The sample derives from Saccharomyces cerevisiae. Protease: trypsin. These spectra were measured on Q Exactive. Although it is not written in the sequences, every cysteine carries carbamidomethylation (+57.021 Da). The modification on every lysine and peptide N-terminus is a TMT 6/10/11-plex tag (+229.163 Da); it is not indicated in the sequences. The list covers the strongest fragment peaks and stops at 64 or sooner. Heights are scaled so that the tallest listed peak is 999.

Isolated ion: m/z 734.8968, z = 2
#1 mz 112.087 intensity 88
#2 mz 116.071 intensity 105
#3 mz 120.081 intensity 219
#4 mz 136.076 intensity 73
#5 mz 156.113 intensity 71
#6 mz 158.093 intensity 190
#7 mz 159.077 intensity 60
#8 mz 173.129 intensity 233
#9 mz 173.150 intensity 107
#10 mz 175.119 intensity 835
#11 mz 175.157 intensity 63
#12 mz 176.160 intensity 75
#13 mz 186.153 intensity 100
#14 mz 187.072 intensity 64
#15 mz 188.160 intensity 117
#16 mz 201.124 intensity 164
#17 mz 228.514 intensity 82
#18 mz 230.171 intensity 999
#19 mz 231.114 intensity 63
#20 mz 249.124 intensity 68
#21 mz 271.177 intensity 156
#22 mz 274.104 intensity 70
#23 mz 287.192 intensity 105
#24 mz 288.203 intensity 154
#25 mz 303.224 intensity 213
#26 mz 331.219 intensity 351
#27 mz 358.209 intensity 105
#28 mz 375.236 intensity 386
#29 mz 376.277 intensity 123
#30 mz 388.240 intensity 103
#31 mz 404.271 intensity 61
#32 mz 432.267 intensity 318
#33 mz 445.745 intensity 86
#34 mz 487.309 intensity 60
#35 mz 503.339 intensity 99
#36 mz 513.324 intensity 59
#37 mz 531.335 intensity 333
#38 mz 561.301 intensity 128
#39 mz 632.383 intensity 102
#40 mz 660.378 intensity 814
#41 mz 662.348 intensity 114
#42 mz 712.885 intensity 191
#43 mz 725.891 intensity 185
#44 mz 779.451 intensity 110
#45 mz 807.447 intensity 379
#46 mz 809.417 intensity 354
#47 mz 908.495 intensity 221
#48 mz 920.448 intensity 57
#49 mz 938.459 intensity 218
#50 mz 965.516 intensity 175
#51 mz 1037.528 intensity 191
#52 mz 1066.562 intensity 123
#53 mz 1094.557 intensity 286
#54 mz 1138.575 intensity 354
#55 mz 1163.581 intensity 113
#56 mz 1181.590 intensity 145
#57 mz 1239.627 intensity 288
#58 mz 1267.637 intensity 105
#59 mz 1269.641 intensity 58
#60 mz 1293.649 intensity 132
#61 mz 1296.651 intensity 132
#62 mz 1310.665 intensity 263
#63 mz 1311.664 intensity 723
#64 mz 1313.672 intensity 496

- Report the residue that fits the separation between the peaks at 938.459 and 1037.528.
  The residue mass of valine (V) is 99.068, which matches the gap of 99.069.

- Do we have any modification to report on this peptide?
  Negative.

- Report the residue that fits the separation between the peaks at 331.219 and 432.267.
  The gap comes to 101.048. The residue that fits is threonine (T), residue mass 101.048.

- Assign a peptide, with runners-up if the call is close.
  {"TTVEFTGESLR": "near certain, 99%"}

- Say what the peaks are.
  y1 175.119 | y2 288.203 | y3 375.236 | y5 561.301 | y6 662.348 | y7 809.417 | y8 938.459 | y9 1037.528 | y10 1138.575 | b1 331.219 | b2 432.267 | b3 531.335 | b4 660.378 | b5 807.447 | b6 908.495 | b7 965.516 | b8 1094.557 | b9 1181.590 | y1-NH3 158.093 | y2-NH3 271.177 | y3-NH3 358.209 | y8-H2O 920.448 | b3-H2O 513.324 | b9-H2O 1163.581 | a1 303.224 | a2 404.271 | a3 503.339 | a4 632.383 | a5 779.451 | a8 1066.562 | parent-H2O++ 725.891 | int(TG) 159.077 | int(TV-CO) 173.129 | int(GE) 187.072 | int(TV) 201.124 | int(FT-H2O) 231.114 | int(FT) 249.124 | int(GES) 274.104 | immonium R-NH3 112.087 | immonium F 120.081 | tag ion 230.171

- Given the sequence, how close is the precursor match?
  Against the calculated m/z of 734.8959, the error is +1.2 ppm.

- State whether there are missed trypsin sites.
  No missed sites.